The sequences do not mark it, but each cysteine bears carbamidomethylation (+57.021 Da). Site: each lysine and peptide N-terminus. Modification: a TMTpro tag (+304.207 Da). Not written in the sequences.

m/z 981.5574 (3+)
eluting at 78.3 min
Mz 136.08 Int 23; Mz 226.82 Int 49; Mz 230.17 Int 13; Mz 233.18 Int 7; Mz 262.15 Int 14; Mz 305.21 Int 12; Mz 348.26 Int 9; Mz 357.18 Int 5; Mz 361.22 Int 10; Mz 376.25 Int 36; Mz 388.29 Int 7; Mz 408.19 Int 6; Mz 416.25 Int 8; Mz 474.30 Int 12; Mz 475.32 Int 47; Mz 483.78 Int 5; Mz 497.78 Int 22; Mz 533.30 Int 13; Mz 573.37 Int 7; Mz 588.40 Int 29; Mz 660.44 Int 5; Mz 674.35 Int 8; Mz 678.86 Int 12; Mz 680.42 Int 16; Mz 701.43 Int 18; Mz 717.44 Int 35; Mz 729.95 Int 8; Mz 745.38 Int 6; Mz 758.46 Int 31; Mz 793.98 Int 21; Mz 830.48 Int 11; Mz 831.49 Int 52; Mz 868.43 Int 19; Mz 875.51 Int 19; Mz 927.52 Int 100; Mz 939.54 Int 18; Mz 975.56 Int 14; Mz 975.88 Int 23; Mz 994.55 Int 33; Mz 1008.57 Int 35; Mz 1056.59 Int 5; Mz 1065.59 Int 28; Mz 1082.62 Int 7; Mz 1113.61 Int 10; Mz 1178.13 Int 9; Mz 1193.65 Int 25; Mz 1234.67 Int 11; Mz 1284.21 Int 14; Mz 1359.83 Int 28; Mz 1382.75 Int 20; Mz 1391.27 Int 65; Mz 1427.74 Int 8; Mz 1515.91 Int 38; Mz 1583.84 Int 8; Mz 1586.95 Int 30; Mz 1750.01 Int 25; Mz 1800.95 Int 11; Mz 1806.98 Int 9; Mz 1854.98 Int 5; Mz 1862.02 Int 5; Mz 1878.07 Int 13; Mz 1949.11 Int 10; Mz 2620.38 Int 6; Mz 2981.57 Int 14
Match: AVIENYAQYAGVKPEQVLVSR
Confidence in the match: 0.99
Molecular formula: C121[13C]14H218N30[15N]4O38
Calculated monoisotopic mass: 2941.6522 Da
Matched intensity: 73%
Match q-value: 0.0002
Neutral mass: 2941.650 Da
Order not shown by the fragments: P14-E15, S20-R21
Annotation:
262.15  y2
361.22  y3
474.30  y4
573.37  y5
701.43  y6
927.52  y8
1359.83  y9
680.42  y9^2
729.95  y10^2
1515.91  y11
758.46  y11^2
1586.95  y12
793.98  y12^2
1750.01  y13
875.51  y13^2
1878.07  y14
939.54  y14^2
1949.11  y15
1056.59  y16^2
1113.61  y17^2
1178.13  y18^2
1234.67  y19^2
1284.21  y20^2
376.25  b1
475.32  b2
588.40  b3
717.44  b4
831.49  b5
994.55  b6
1065.59  b7
1193.65  b8
1427.74  b10
1583.84  b12
1008.57  b13^2
348.26  a1
975.56  p-18^3
975.88  p-17^3
357.18  IEN internal
660.44  AGVK internal
136.08  Imm-Y
305.21  intact tag

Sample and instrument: Proteins were proteolysed with trypsin. Instrument used: Orbitrap Fusion Lumos.